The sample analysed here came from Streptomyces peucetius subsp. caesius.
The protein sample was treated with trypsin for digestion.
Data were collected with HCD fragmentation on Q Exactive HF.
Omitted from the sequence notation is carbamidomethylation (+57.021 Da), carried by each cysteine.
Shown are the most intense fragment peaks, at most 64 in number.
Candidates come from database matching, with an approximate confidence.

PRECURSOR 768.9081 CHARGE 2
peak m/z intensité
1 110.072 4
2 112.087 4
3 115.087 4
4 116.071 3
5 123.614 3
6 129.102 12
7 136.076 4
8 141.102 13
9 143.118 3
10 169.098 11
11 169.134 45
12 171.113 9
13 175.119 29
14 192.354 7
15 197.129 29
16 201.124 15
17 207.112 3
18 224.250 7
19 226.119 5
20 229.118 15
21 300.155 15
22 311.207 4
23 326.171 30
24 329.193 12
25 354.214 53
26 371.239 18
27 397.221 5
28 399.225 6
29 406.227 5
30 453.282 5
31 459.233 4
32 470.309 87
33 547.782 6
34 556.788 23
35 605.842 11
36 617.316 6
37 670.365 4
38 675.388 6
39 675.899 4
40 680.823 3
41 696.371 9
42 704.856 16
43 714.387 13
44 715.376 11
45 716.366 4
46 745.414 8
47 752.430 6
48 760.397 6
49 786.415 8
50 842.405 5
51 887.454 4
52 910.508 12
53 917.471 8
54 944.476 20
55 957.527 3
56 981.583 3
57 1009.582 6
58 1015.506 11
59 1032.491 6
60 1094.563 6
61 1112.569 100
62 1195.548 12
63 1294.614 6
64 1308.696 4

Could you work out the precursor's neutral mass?
Using (m/z − 1.00728) × 2, the mass is 1535.802 Da.

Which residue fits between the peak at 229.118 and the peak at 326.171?
Subtraction gives 97.053, which matches the residue mass of proline (P) (97.053).

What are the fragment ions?
- R-NH3 immonium, 112.09
- y1, 175.12
- a2, 201.12
- PAG internal, 226.12
- b2, 229.12
- AVE internal, 300.16
- b3, 326.17
- y3, 329.19
- y12-H2O++, 547.78
- y12++, 556.79
- y7, 715.38
- precursor-NH3++, 760.40
- y8, 786.42
- y9, 887.45
- y10, 944.48
- y11, 1015.51
- y12-H2O, 1094.56
- y12, 1112.57
- y14, 1308.70

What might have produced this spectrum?
DLPVPAGTASAVEGPR
How sure: near certain
Could also be: none close
Likely also present: RAGISAGTPVVVYDGDKGWGAAR/3 at m/z 768.40, with y6 617.32, b8 714.39, y7 745.41, b10 910.51, b11 1009.58, y10 1032.49, y11 1195.55, y12 1294.61